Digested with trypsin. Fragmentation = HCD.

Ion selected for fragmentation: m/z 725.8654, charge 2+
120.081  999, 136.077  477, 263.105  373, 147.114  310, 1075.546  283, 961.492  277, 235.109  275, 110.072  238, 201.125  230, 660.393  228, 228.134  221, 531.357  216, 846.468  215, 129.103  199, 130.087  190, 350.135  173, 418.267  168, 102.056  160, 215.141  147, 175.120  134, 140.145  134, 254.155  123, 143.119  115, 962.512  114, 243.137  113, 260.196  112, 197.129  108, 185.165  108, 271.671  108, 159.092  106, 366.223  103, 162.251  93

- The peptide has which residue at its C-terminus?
  Lysine, symbol K.

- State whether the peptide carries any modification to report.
  Negative.

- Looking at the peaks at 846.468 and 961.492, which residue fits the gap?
  The gap equals 115.024 and corresponds to aspartate (D), which has a residue mass of 115.027.

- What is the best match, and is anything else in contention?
  FDINDWEIGTIK, very high, 99%

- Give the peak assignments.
  120.081 is imm F | 263.105 is b(2) | 147.114 is y(1) | 1075.546 is y(9) | 961.492 is y(8) | 235.109 is a(2) | 660.393 is y(6) | 228.134 is internal IN | 531.357 is y(5) | 846.468 is y(7) | 129.103 is y(1)-H2O | 130.087 is y(1)-NH3 | 418.267 is y(4) | 102.056 is imm E | 215.141 is internal TI | 260.196 is y(2) | 197.129 is internal TI-H2O | 159.092 is imm W

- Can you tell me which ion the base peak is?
  m/z 120.081 is assigned as imm F, that is, the immonium ion of phenylalanine.

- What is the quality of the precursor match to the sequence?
  With a calculated m/z of 725.8643, the error comes to +1.6 ppm.

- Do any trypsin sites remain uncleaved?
  No missed cleavages.